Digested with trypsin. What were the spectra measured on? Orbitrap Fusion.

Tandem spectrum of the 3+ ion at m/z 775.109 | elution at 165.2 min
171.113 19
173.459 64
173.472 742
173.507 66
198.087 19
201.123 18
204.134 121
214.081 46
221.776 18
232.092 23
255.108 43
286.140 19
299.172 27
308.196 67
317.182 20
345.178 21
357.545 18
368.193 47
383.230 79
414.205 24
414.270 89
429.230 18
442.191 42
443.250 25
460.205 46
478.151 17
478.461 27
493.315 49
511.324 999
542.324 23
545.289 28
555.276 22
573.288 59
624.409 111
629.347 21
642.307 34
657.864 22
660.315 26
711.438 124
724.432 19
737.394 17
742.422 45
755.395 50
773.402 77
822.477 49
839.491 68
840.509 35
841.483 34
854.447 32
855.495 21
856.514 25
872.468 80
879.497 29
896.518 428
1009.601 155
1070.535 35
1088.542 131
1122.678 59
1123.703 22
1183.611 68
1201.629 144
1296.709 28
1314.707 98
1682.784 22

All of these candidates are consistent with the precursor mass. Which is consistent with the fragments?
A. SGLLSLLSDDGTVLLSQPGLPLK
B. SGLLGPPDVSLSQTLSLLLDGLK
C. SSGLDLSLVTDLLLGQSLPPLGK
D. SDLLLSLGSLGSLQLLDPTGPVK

C, peptide SSGLDLSLVTDLLLGQSLPPLGK. Ion types: b and y; matched: 2 for A, 1 for B, 19 for C and 4 for D.

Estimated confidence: 99%
Peak identities: int(GL) 171.113; int(LS) 201.123; y2 204.134; b3-H2O 214.081; b3 232.092; int(GLD) 286.140; int(LGQ) 299.172; int(LPP) 308.196; a4 317.182; b4 345.178; y4 414.270; int(LDLS) 429.230; b5-H2O 442.191; int(TDLL) 443.250; b5 460.205; y5 511.324; a6 545.289; b6-H2O 555.276; b6 573.288; y6 624.409; b7-H2O 642.307; b7 660.315; y7 711.438; b8-H2O 755.395; b8 773.402; y8-NH3 822.477; y8 839.491; b9 872.468; y9-NH3 879.497; y9 896.518; y10 1009.601; b11-H2O 1070.535; b11 1088.542; y11 1122.678; b12-H2O 1183.611; b12 1201.629; b13-H2O 1296.709; b13 1314.707